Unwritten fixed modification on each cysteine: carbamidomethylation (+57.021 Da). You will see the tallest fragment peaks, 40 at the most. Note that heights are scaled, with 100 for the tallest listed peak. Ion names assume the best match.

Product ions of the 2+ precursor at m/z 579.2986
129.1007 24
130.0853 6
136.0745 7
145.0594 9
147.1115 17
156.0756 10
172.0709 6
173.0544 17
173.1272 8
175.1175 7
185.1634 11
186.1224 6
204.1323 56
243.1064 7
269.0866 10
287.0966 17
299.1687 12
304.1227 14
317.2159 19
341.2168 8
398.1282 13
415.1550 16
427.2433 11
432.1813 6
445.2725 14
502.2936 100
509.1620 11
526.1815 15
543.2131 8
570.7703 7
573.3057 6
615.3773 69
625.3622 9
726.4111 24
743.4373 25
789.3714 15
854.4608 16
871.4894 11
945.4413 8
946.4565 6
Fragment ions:
  147.1115 y1 +K
  204.1323 y2 +G
  317.2159 y3 +L
  445.2725 y5 +GA
  502.2936 y6 +G
  615.3773 y7 +I
  743.4373 y8 +Q
  871.4894 y9 +Q
  173.0544 b2 +DG
  287.0966 b3 +N
  415.1550 b4 +Q
  543.2131 b5 +Q
  129.1007 y1-H2O
  130.0853 y1-NH3
  186.1224 y2-H2O
  726.4111 y8-NH3
  854.4608 y9-NH3
  269.0866 b3-H2O
  398.1282 b4-NH3
  526.1815 b5-NH3
  145.0594 a2
  172.0709 int. GN
  243.1064 int. NQ
  299.1687 int. QIG
Proposed sequence: DGNQQIGGALGK
Certainty: very high
Modifications: none
Formula: C47H80N16O18
Error: -0.9 ppm
Intensity explained: 78%
Bonds covered: 9 of 11
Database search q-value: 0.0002
Stretches of unproven order: D1-G2, G8-A9

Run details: Peptides were generated by digestion with trypsin. Fragmentation: HCD; instrument: Orbitrap Exploris 480.